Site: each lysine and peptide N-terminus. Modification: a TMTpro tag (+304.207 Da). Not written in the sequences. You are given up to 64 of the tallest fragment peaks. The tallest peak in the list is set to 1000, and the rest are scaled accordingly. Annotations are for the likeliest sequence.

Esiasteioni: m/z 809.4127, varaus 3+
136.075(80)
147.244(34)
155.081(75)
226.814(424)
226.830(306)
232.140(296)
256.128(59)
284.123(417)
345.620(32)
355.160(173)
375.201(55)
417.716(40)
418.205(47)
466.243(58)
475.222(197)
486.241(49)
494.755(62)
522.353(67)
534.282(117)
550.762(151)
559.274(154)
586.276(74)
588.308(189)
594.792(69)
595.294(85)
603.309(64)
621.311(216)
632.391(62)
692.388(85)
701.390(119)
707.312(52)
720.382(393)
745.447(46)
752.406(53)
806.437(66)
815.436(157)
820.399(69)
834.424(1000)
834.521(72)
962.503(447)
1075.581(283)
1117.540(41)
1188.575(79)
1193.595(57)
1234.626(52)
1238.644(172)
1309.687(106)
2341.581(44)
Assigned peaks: y2 +GR 232.14, y4 +AD 418.21, y5 +G 475.22, y6 +L 588.31, y7 +L 701.39, y8 +N 815.44, y9 +F 962.50, y10 +L 1075.58, y11 +Y 1238.64, y12 +A 1309.69, b2 +ND 534.28, b3 +S 621.31, b4 +V 720.38, b5 +N 834.42, b8 +PGE 1117.54, b9 +A 1188.58, b3-H2O 603.31, a4 692.39, PG internal 155.08, PGE internal 284.12, PGEA internal 355.16, LFN internal 375.20, Y immonium 136.08
Match: NDSVNPGEAYLFNLLGADGR
Confidence: confident
PTMs: only the fixed ones
Elemental formula: C100[13C]7H165N27[15N]2O35
Mass error: -1.5 ppm
Share of listed intensity explained: 68%
Backbone bonds with an ion: 14 of 19
Source protein: Serine protease, subtilase family (Bd1444, Q6MN19)
Neutral mass: 2425.216 Da
Residues whose order the peaks leave open: N1-D2, P6-E8, A17-D18, G19-R20

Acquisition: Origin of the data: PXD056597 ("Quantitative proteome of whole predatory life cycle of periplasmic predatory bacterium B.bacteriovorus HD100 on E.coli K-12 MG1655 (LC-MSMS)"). The sample originates from Bdellovibrio bacteriovorus HD100. Conditions of this sample: strain: HD100 and K-12 MG1655; material: cell pellet; genotype: wild type; medium: Ca/HEPES buffer. Enzyme: trypsin. Instrument of acquisition: Orbitrap Fusion Lumos.